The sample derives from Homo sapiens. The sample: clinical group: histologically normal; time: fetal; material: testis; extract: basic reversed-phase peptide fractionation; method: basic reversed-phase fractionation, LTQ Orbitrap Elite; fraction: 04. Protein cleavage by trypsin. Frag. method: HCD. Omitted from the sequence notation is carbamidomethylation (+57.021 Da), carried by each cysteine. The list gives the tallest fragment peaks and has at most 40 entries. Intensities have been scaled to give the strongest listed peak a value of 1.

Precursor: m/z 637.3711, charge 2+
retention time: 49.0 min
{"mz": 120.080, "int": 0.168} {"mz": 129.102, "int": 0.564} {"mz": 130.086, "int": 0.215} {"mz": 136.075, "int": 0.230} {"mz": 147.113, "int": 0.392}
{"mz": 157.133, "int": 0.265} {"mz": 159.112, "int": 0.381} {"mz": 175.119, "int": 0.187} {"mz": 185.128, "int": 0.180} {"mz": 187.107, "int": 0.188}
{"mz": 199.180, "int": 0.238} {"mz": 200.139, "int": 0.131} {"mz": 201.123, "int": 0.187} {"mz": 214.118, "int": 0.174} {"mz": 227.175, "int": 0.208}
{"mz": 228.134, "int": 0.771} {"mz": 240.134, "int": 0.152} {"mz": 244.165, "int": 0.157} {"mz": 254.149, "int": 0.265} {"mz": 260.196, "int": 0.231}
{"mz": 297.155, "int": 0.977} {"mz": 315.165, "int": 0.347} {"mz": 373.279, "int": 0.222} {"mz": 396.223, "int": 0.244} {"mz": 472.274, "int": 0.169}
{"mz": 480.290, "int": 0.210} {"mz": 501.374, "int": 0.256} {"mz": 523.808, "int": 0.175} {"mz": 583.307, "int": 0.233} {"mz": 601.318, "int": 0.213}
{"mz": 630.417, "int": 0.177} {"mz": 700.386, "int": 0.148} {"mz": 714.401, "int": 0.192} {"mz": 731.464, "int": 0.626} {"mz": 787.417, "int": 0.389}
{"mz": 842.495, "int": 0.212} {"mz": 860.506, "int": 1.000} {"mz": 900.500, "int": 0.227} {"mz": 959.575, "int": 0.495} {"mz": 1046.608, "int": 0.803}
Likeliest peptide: (carb)-ALSVETEKLLK, probability 99%
Molecular formula: C56H100N14O19
From protein: RNA-binding protein RO60 (RO60, P10155)
Location: 217-227
Taxon: Homo sapiens
Precursor neutral mass: 1272.728 Da
Residues whose order the peaks leave open: A1-L2
Assigned peaks: y1-H2O at 129.102, y1-NH3 at 130.086, y1 at 147.113, int(SV-CO) at 159.112, int(SV) at 187.107, int(LL-CO) at 199.180, a2 at 200.139, int(LS) at 201.123, int(LL) at 227.175, b2 at 228.134, y2 at 260.196, b3-H2O at 297.155, b3 at 315.165, y3 at 373.279, b4-H2O at 396.223, int(TEKL) at 472.274, y8^2+ at 480.290, y4 at 501.374, y9^2+ at 523.808, y5 at 630.417, y6 at 731.464, y7-H2O at 842.495, y7 at 860.506, y8 at 959.575, y9 at 1046.608